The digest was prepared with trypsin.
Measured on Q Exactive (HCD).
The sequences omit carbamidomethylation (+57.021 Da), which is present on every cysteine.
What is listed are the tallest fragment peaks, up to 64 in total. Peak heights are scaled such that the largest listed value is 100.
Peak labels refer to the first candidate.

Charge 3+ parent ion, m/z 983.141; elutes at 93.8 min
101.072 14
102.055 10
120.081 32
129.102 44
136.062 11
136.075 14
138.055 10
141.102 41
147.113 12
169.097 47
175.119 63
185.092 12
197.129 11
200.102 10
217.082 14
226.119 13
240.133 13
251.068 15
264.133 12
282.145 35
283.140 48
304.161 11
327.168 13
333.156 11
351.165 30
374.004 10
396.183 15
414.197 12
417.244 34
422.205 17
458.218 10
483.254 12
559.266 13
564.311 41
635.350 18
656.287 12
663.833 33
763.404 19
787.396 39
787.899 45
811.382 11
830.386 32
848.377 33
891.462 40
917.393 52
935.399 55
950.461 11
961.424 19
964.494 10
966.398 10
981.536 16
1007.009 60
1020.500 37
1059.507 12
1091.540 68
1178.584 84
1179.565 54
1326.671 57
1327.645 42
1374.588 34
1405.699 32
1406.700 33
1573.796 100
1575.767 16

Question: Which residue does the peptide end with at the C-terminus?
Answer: R (arginine).

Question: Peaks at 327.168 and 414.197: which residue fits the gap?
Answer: The residue matching the gap of 87.029 is serine (S), residue mass 87.032.

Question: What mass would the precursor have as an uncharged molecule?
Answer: 2946.401 Da, found by subtracting 1.00728 from the m/z and multiplying the difference by 3.

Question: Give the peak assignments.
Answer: 175.119: y1 +R | 304.161: y2 +E | 417.244: y3 +L | 564.311: y4 +F | 635.350: y5 +A | 763.404: y6 +Q | 891.462: y7 +Q | 1020.500: y8 +E | 1091.540: y9 +A | 1178.584: y10 +S | 1405.699: y13 +GGL | 1573.796: y15 +PA | 787.396: y15 2+ | 1007.009: y20 2+ | 169.097: b2 +PA | 240.133: b3 +A | 327.168: b4 +S | 414.197: b5 +S | 848.377: b9 | 935.399: b10 +S | 396.183: b5-H2O | 917.393: b10-H2O | 141.102: a2 | 185.092: internal SP | 200.102: internal QA | 226.119: internal PAG | 264.133: internal SPP-H2O | 282.145: internal SPP | 283.140: internal PAGG | 483.254: internal PAGGLS | 101.072: Q immonium | 102.055: E immonium | 120.081: F immonium | 136.075: Y immonium | 787.899: y15 2+ isotope | 1406.700: y13 isotope

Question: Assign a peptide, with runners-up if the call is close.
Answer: PAASSPSSYSPPSSAPAGGLSAEQQAFLER
Confidence in the match: very high

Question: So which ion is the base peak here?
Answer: For m/z 1573.796, the assignment is y15: the last 15 residues (PAGGLSAEQQAFLER), charge 1+.

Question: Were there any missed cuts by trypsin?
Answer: No site was missed.

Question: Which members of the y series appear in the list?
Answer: y1, y2, y3, y4, y5, y6, y7, y8, y9, y10, y13, y15 and y20.